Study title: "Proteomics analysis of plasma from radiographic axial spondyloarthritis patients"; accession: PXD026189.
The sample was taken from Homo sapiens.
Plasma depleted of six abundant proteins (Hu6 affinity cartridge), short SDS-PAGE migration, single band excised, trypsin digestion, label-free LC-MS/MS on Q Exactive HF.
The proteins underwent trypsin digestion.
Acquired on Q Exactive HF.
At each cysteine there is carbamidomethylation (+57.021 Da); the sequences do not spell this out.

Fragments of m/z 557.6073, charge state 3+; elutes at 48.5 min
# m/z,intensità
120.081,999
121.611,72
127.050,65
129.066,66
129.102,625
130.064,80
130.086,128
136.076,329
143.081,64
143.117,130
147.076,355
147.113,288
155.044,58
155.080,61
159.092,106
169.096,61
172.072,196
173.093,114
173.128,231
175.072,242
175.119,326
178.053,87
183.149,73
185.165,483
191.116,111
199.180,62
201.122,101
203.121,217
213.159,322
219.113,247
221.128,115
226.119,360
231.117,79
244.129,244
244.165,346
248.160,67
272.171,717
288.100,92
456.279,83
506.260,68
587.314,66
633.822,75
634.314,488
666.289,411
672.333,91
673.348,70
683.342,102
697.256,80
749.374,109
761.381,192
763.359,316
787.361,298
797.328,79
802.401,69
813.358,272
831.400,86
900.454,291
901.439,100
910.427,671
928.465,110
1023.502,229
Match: SSMVDKIFEGNTNTK
Confidence: very high
Other candidates: none close
PTMs: none | Molecular formula: C70H115N19O26S | Theoretical neutral mass: 1669.7981 Da | Error: +1.2 ppm | Matched intensity: 39% | Bond coverage: 8 of 14 | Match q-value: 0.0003 | Source protein: Coagulation factor V (F5, P12259) | Position in protein: 2171-2185 | Taxon: Homo sapiens | Stretches of unproven order: M3-V4, D5-K6, G10-N13
Labelled peaks: y1 = 147.11 | y2 = 248.16 | y6 = 634.31 | y7 = 763.36 | y8 = 910.43 | y9 = 1023.50 | y11²⁺ = 633.82 | b2 = 175.07 | b7 = 761.38 | y1-H2O = 129.10 | y1-NH3 = 130.09 | y3-NH3²⁺ = 173.09 | b3-H2O = 288.10 | a2 = 147.08 | internal VDKI = 456.28 | immonium F = 120.08